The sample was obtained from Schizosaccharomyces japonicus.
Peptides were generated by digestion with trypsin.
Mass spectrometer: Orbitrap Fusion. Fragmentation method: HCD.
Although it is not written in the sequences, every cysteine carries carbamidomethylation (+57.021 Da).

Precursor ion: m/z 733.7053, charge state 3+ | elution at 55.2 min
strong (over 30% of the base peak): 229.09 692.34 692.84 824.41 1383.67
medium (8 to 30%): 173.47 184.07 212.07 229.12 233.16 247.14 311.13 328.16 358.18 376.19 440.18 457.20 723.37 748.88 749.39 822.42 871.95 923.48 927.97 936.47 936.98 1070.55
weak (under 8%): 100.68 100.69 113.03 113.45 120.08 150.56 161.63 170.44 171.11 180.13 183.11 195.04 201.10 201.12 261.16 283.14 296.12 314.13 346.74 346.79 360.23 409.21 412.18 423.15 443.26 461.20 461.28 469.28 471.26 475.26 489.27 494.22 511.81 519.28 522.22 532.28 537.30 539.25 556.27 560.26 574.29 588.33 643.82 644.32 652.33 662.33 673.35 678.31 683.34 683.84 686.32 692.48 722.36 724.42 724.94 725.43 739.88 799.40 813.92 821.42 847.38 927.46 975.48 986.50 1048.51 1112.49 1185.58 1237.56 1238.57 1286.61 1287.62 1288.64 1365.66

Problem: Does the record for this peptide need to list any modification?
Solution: No, there is none to report.

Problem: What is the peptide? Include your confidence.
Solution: NNVEVFLPTDFVTADKFDK (near certain)

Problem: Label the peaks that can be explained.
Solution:
120.08  imm. F
183.11  VT-H2O internal
201.10  a2
201.12  VT internal
212.07  b2-NH3
229.09  b2
229.12  VE internal
233.16  FL-CO internal
247.14  VF internal
261.16  FL internal
296.12  PTD-H2O internal
311.13  b3-NH3
314.13  PTD internal
328.16  b3
358.18  EVF-H2O internal
360.23  VFL internal
376.19  EVF internal
409.21  y3
440.18  b4-NH3
457.20  b4
461.20  PTDF internal
475.26  VEVF internal
489.27  EVFL internal
537.30  y4
539.25  b5-NH3
556.27  b5
643.82  y11^2
644.32  y11^2+i
652.33  y5
683.34  y12-H2O^2
683.84  y12-H2O^2+i
692.34  y12^2
692.84  y12^2+i
723.37  y6
739.88  y13-H2O^2
748.88  y13^2
749.39  y13^2+i
799.40  b7-NH3
822.42  y14^2
824.41  y7
871.95  y15^2
923.48  y8
927.46  y16-H2O^2
936.47  y16^2
936.98  y16^2+i
1070.55  y9
1185.58  y10
1365.66  y12-H2O
1383.67  y12